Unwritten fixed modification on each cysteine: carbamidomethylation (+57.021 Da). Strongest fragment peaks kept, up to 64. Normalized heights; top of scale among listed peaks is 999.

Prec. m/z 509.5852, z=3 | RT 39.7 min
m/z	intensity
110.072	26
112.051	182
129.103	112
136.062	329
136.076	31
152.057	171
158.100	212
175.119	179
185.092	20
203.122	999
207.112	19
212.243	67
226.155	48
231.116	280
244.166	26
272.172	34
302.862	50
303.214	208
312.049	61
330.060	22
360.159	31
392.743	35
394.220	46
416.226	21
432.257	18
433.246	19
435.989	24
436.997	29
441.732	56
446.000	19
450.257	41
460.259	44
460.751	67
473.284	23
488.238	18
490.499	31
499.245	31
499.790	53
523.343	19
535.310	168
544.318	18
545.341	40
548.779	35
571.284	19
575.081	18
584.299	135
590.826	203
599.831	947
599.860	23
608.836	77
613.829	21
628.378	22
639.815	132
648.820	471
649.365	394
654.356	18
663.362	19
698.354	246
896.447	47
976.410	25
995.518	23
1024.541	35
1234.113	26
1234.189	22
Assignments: 175.119 -> y1, 303.214 -> y2, 432.257 -> y3, 545.341 -> y4, 441.732 -> y6 2+, 499.245 -> y7 2+, 548.779 -> y8 2+, 584.299 -> y9 2+, 648.820 -> y10 2+, 698.354 -> y11 2+, 231.116 -> b2, 360.159 -> b3, 628.378 -> y5-H3PO4, 392.743 -> y6-H3PO4 2+, 450.257 -> y7-H3PO4 2+, 499.790 -> y8-H3PO4 2+, 535.310 -> y9-H3PO4 2+, 599.831 -> y10-H3PO4 2+, 639.815 -> y10-H2O 2+, 649.365 -> y11-H3PO4 2+, 203.122 -> a2
Interpretation: MVEAVDRT(+79.97)IEKR
Est. probability: 99%
Chemical formula: C60H108N19O23PS
Backbone bonds with an ion: 10 of 11
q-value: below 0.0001
From protein: Protein ZNF365 (ZNF365, Q70YC5)
Taxon: Homo sapiens
Precursor neutral mass: 1525.734 Da

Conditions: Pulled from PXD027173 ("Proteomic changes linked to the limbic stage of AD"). Material from Homo sapiens was analysed. The sample: material: brain tissue, entorhinal cortex; clinical group: Alzheimer's disease (Braak stage III-IV); extract: Fe(III)-IMAC phosphopeptide enrichment. The protein sample was treated with trypsin for digestion. For these measurements the instrument was Q Exactive HF and fragmentation was done by HCD.